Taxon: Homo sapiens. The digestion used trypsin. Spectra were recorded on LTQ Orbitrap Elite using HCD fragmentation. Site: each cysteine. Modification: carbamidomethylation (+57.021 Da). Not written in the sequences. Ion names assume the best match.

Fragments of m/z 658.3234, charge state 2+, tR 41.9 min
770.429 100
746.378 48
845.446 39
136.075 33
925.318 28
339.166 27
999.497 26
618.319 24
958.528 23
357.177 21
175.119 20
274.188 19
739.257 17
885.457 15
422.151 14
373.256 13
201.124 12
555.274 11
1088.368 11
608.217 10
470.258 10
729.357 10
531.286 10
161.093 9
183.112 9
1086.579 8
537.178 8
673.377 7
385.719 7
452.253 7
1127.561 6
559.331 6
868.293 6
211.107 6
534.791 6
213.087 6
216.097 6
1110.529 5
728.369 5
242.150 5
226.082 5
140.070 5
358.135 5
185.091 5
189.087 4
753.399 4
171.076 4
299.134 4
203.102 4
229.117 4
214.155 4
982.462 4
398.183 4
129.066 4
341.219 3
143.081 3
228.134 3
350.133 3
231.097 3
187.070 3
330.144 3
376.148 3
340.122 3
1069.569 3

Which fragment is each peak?
175.12 (y1) | 274.19 (y2) | 373.26 (y3) | 559.33 (y4) | 673.38 (y5) | 770.43 (y6) | 385.72 (y6++) | 885.46 (y7) | 999.50 (y8) | 1127.56 (y9) | 189.09 (b2) | 753.40 (y6-NH3) | 1110.53 (y9-NH3) | 555.27 (y9-H2O++) | 171.08 (b2-H2O) | 299.13 (b3-H2O) | 161.09 (a2) | 358.14 (internal QND) | 398.18 (internal PNW)

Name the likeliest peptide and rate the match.
TSQNDPNWVVR - 0.99

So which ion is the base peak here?
The ion at m/z 770.429 is y6, corresponding to the last 6 residues (PNWVVR), charge 1+.

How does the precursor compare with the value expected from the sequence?
The error is +0.4 ppm relative to the theoretical m/z of 658.3231.

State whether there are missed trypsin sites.
No missed cleavages.